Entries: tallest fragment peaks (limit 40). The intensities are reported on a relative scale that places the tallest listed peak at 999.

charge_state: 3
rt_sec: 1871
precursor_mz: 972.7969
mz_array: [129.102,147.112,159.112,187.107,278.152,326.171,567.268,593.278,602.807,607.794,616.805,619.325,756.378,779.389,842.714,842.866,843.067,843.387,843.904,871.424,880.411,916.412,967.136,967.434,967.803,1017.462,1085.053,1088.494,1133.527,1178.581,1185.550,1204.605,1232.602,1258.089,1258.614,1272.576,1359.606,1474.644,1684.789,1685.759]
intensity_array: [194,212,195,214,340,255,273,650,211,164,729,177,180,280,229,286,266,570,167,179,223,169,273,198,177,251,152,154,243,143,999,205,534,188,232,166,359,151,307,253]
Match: VSSQC[Carbamidomethyl]ADTRKVPLDSSPATC[Carbamidomethyl]HNNIMK (0.99)
Mods: carbamidomethylation on C5 and carbamidomethylation on C20 | Formula: C118H198N38O42S3 | Theoretical neutral mass: 2915.3688 Da | Precursor mass error: +0.0 ppm | Matched intensity: 72% | Bonds covered: 16 of 25 | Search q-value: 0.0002 | Measured neutral mass: 2915.369 Da | Order not shown by the fragments: V1-S2, S3-Q4, C5-D7, T8-K10, P12-L13, N22-I24
Fragment ions:
129.102 y1-18
147.112 y1
159.112 a2
187.107 b2
278.152 y2
326.171 int PLD
567.268 b10^2
593.278 y10^2
607.794 b11-18^2
616.805 b11^2
619.325 y5
756.378 y6
779.389 b14^2
916.412 y7
967.136 prec-17^3
1017.462 y8
1085.053 y19^2
1088.494 y9
1133.527 b10
1185.550 y10
1204.605 a11
1232.602 b11
1258.089 y22^2
1272.576 y11
1359.606 y12
1474.644 y13
1684.789 y15

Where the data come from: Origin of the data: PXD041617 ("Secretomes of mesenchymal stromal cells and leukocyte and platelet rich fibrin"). The origin of the sample is Homo sapiens. Conditioned media (48 h supplement-free culture or L-PRF), 3 kDa ultrafiltration, BCA assay, 10 µg protein trypsin digested; 0.5 µg peptides on Ultimate 3000 nano-LC with Orbitrap Exploris 480, label-free quantitation. Recorded for this sample: material: L-PRF conditioned medium; extract: conditioned medium, 3 kDa ultrafiltration. The protease here was trypsin. Fragment ions were generated by HCD.